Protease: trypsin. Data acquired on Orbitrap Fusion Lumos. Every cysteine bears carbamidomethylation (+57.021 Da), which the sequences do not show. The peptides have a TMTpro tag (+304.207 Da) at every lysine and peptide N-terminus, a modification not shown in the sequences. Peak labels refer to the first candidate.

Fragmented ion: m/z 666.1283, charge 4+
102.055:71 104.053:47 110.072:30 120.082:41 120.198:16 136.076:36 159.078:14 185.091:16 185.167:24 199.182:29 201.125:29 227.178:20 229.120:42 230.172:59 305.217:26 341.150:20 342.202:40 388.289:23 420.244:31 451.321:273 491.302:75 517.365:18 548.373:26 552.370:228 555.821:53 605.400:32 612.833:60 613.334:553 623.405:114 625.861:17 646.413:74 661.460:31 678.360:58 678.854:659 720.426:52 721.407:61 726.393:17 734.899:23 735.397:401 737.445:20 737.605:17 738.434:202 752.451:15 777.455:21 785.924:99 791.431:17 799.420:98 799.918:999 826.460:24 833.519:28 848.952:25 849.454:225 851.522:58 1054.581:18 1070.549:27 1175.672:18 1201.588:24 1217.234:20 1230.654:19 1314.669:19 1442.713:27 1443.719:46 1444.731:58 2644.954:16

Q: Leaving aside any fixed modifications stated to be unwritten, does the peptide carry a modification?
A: No reportable modification.

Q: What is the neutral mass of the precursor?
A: From (m/z − 1.00728) × 4 we get 2660.484 Da.

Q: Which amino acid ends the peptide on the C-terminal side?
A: Lysine, written K.

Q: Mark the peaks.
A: y1 (451.321); y2 (552.370); y3 (623.405); y4 (738.434); y5 (851.522); b1 (420.244); b3^2 (491.302); b4^2 (555.821); b5^2 (613.334); b6^2 (678.854); b7^2 (735.397); b8^2 (799.918); b9^2 (849.454); y3-H2O (605.400); y4-H2O (720.426); y4-NH3 (721.407); b7-H2O^2 (726.393); int. LL-CO (199.182); int. EV-CO (201.125); int. LL (227.178); int. EV (229.120); int. LEV (342.202); imm. E (102.055); imm. M (104.053); tag ion (305.217)

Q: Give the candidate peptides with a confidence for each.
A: DKEEDMLEVLLDATK (confident, 99%)

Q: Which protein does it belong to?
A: Tenascin-R (Tnr, Q8BYI9), residues 812 to 826.

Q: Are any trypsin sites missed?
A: The number of missed sites is 1: after K2.